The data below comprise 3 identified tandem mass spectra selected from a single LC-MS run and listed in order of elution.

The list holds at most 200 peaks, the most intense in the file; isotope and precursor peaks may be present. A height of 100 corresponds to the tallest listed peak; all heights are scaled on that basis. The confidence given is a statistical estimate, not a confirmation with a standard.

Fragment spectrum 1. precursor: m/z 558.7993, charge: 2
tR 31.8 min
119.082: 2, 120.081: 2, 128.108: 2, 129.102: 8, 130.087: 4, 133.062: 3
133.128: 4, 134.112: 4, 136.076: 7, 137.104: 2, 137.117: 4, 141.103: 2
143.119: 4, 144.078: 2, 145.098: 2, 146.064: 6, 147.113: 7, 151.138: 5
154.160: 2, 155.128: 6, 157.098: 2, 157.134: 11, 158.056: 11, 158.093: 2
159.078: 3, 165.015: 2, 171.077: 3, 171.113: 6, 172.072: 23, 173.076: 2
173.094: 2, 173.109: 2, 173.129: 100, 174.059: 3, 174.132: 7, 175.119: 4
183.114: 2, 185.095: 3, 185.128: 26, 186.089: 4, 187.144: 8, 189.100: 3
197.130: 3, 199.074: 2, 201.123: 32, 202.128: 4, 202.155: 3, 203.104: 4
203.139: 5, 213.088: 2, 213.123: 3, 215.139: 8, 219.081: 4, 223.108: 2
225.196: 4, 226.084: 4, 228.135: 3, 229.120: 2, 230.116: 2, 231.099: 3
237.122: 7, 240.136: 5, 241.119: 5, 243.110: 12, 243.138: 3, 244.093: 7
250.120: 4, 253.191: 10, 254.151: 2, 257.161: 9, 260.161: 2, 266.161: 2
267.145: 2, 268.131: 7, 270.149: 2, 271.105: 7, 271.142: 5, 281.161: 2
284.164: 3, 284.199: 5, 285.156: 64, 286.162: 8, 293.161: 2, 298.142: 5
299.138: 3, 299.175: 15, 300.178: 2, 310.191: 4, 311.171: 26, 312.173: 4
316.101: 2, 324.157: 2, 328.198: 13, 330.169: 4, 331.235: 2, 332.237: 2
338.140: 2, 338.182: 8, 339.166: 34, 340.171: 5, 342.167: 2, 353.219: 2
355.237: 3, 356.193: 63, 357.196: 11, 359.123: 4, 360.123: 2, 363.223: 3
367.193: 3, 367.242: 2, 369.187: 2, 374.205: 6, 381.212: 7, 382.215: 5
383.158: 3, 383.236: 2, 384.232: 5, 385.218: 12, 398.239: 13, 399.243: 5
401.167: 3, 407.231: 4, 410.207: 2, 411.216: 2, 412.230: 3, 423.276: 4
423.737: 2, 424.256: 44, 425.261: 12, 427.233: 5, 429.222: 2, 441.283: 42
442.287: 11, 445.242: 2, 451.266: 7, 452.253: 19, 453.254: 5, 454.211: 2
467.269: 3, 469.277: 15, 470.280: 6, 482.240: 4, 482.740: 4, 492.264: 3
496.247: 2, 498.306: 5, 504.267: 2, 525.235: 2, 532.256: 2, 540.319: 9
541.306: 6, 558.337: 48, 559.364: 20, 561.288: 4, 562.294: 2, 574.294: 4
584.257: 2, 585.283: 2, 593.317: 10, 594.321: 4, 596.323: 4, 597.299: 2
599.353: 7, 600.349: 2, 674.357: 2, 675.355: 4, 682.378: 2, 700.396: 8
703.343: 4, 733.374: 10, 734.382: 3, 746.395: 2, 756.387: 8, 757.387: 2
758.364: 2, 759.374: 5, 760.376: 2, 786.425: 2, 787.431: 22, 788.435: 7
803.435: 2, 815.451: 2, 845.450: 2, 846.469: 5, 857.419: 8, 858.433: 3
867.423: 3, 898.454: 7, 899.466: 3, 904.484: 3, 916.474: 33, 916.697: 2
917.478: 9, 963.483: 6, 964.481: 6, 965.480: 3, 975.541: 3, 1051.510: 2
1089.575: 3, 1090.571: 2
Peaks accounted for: 155.128 (y(1) +K[Label:13C(6)15N(2)]), 284.164 (y(2) +E), 385.218 (y(3) +T), 498.306 (y(4) +L), 599.353 (y(5) +T), 700.396 (y(6) +T), 787.431 (y(7) +S), 916.474 (y(8) +E), 201.123 (b(2) +SL), 330.169 (b(3) +E), 137.117 (y(1)-H2O), 266.161 (y(2)-H2O), 267.145 (y(2)-NH3), 682.378 (y(6)-H2O), 898.454 (y(8)-H2O), 183.114 (b(2)-H2O), 173.129 (a(2)), 174.132 (a(2) M+1), 202.128 (b(2) M+1), 788.435 (y(7) M+1), 917.478 (y(8) M+1)
Top candidate: SLESTTLTEK[Label:13C(6)15N(2)]
Posterior probability: 99%

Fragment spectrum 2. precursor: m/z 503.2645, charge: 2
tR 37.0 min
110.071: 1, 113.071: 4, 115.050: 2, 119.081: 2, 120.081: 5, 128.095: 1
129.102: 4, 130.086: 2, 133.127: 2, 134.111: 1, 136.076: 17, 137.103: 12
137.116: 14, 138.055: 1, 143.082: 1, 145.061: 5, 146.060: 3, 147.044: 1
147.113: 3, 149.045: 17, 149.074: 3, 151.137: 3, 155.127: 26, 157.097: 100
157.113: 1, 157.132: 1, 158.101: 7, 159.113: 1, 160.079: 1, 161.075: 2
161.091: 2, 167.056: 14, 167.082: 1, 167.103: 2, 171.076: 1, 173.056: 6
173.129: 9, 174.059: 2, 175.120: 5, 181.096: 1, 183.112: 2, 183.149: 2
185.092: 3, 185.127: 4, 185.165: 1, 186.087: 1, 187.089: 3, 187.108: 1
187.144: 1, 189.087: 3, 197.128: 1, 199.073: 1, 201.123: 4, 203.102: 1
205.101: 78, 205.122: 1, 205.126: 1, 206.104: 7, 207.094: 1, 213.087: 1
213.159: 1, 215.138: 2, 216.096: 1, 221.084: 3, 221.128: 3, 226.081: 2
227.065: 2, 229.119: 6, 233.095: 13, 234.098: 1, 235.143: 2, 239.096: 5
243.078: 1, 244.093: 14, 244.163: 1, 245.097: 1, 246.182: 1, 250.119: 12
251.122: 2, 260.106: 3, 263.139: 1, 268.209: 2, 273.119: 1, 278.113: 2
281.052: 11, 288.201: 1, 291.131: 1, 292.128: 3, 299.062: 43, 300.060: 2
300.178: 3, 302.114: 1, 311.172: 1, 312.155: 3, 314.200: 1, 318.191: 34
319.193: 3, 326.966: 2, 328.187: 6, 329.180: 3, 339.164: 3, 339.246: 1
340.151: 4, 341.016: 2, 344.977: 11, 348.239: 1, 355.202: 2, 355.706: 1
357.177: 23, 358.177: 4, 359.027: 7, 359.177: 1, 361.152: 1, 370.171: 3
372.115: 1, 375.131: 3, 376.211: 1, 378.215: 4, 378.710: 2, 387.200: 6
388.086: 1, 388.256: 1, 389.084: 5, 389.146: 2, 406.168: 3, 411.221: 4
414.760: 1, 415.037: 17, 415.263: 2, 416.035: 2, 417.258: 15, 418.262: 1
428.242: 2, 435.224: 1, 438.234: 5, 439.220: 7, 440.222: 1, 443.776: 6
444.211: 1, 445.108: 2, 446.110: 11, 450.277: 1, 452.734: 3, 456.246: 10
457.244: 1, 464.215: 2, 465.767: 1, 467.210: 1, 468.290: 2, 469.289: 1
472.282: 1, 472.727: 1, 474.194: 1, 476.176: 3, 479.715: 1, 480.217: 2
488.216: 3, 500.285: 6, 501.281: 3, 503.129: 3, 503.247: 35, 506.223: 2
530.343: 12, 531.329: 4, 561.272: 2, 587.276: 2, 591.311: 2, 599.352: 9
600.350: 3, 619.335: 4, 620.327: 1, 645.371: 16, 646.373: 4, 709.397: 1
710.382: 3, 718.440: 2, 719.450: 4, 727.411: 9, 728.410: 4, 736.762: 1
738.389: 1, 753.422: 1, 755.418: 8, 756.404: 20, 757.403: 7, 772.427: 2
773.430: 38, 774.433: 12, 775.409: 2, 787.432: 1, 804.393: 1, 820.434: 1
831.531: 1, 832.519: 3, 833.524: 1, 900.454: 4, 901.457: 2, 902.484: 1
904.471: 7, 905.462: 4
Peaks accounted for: 155.127 (y(1) +K[Label:13C(6)15N(2)]), 318.191 (y(2) +Y), 417.258 (y(3) +V), 530.343 (y(4) +I), 645.371 (y(5) +D), 773.430 (y(6) +Q), 904.471 (y(7) +M), 452.734 (y(7)²⁺), 233.095 (b(2) +TM), 361.152 (b(3) +Q), 476.176 (b(4) +D), 137.116 (y(1)-H2O), 300.178 (y(2)-H2O), 755.418 (y(6)-H2O), 756.404 (y(6)-NH3), 378.215 (y(6)-H2O²⁺), 205.101 (a(2)), 328.187 (internal DIV), 357.177 (internal QDI), 375.131 (internal MQD), 456.246 (internal QDIV), 488.216 (internal MQDI), 136.076 (Imm-Y), 206.104 (a(2) M+1), 234.098 (b(2) M+1), 319.193 (y(2) M+1), 358.177 (internal QDI M+1), 418.262 (y(3) M+1), 646.373 (y(5) M+1), 757.403 (y(6)-NH3 M+1), 774.433 (y(6) M+1)
Top candidate: TMQDIVYK[Label:13C(6)15N(2)]
Posterior probability: 99%

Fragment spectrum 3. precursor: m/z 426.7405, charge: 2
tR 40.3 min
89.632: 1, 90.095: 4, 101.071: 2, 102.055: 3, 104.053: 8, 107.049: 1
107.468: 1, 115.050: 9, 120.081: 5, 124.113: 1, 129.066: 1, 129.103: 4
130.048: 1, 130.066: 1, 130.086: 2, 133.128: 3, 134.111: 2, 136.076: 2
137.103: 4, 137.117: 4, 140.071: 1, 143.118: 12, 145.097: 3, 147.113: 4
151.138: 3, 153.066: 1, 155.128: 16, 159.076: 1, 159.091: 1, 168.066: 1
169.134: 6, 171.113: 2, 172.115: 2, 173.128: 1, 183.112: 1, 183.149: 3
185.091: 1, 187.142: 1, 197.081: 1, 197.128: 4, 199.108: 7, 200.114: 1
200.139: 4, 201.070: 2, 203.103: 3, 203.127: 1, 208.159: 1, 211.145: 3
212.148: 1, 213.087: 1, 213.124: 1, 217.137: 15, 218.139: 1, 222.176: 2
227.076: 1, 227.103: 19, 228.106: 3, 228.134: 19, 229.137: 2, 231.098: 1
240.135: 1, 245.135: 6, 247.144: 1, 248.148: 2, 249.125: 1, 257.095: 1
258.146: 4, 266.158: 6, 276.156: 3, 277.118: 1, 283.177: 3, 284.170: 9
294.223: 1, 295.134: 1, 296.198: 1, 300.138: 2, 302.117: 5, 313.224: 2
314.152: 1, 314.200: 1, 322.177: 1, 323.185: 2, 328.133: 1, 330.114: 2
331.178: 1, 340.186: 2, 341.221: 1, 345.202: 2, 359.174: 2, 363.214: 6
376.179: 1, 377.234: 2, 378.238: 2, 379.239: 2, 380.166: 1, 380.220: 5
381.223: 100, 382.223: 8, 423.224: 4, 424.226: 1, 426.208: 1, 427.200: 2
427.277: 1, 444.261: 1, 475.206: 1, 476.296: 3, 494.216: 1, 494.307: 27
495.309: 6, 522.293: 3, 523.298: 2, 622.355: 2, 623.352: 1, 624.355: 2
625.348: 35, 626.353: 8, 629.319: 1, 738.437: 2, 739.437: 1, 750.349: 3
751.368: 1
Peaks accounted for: 155.128 (y(1) +K[Label:13C(6)15N(2)]), 284.170 (y(2) +E), 381.223 (y(3) +P), 494.307 (y(4) +L), 625.348 (y(5) +M), 738.437 (y(6) +I), 115.050 (b(2) +GG), 228.134 (b(3) +I), 359.174 (b(4) +M), 137.117 (y(1)-H2O), 266.158 (y(2)-H2O), 363.214 (y(3)-H2O), 476.296 (y(4)-H2O), 200.139 (a(3)), 331.178 (a(4)), 143.118 (internal GI-CO), 171.113 (internal GI), 183.149 (internal LP-CO), 199.108 (internal PE-CO), 211.145 (internal LP), 227.103 (internal PE), 322.177 (internal LPE-H2O), 340.186 (internal LPE), 102.055 (Imm-E), 104.053 (Imm-M), 212.148 (internal LP M+1), 228.106 (internal PE M+1), 229.137 (b(3) M+1), 382.223 (y(3) M+1), 495.309 (y(4) M+1), 626.353 (y(5) M+1), 739.437 (y(6) M+1)
Top candidate: GGIMLPEK[Label:13C(6)15N(2)]
Posterior probability: 99%

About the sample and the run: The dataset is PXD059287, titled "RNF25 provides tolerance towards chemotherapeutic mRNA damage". The sample under study is from Homo sapiens. Experimental condition: strain: HAP1; material: cells; dose: 5 µM; time: 4 hours; extract: diGly (ubiquitin remnant) peptide enrichment. Enzymatic digestion was performed using trypsin. Fragmentation: HCD; instrument: Q Exactive Plus.